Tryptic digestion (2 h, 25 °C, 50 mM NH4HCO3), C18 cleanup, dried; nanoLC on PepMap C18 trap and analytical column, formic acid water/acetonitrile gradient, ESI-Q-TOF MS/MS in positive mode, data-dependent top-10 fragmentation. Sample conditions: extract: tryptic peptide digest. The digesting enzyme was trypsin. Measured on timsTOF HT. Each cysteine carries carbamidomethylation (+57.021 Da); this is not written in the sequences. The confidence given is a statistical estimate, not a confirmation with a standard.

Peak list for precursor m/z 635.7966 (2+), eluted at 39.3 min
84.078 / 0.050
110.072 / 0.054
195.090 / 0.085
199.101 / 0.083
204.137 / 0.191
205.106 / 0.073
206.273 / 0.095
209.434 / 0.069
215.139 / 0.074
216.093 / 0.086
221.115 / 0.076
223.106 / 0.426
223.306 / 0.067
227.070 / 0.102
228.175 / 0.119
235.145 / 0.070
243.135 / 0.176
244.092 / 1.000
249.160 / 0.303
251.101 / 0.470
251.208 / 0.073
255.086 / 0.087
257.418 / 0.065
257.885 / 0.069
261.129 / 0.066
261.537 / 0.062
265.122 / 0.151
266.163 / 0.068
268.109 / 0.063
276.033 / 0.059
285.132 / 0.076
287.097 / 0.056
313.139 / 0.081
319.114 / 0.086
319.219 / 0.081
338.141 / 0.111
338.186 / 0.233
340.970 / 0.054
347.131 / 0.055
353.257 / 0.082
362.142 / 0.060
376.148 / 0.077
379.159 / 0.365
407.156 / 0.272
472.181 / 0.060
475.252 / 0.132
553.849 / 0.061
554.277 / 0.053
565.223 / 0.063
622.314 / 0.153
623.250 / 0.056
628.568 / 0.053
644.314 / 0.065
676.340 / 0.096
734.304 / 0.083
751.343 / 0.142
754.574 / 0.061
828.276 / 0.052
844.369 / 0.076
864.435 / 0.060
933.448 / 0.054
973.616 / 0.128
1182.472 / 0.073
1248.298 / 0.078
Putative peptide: AGDYIEFHYR [99%]
Molecular formula: C59H79N15O17
Calculated mass: 1269.5778 Da
Share of listed intensity explained: 30%
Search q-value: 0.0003
Protein: Complement C3 (C3, A0ABI8ASK7)
What each peak is:
imm H 110.072
b3 244.092
y2 338.186
a4 379.159
b4 407.156
y4 622.314
y5 751.343
y6 864.435